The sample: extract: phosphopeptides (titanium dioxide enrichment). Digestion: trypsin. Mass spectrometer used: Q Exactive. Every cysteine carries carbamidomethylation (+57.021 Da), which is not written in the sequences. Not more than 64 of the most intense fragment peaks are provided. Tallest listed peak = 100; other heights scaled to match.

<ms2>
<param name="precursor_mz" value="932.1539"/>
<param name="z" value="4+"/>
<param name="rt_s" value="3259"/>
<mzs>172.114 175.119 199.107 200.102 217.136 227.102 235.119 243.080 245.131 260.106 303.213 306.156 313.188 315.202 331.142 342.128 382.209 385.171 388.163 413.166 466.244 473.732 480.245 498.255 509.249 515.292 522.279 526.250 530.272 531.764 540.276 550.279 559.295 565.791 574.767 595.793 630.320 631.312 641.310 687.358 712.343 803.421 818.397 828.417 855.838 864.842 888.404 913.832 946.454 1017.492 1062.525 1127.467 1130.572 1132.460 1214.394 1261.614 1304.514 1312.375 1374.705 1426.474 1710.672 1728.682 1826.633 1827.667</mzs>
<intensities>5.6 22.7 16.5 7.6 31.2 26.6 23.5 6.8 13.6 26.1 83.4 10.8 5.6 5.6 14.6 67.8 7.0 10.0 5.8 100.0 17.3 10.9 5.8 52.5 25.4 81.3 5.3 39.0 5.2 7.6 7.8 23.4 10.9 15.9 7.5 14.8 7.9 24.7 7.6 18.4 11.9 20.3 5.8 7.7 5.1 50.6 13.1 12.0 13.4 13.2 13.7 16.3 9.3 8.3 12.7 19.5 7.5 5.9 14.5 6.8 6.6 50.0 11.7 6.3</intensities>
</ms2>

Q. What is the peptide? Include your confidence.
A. MLPHAPGVQMQAIPEDAIPEES(+79.97)GDEDEEDPDKR
Match probability: 0.99
Lower-ranked matches: none found

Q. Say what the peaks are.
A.
  413.17 internal PEDA
  303.21 y(2)
  515.29 y(4)
  342.13 internal PED
  864.84 y(15)-H3PO4(2+)
  1728.68 y(15)-H3PO4
  526.25 internal PEDAI
  217.14 a(2)
  227.10 internal PE
  260.11 internal QM
  631.31 b(12)(2+)
  235.12 internal PH
  550.28 b(5)
  175.12 y(1)
  803.42 b(8)
  1261.61 b(12)
  466.24 b(9)(2+)
  199.11 internal PE-CO
  1127.47 y(20)-H3PO4(2+)
  595.79 b(11)(2+)
  331.14 internal MQA
  1374.71 b(13)
  1062.53 b(10)
  245.13 b(2)
  888.40 y(7)
  913.83 y(15)(2+)
  559.30 internal PHAPGV
  306.16 internal PHA
  630.32 y(5)
  531.76 b(10)(2+)
  200.10 internal QA
  641.31 internal PGVQMQ
  1304.51 y(11)
  382.21 internal PGVQ
  388.16 internal QMQ
  313.19 internal QAI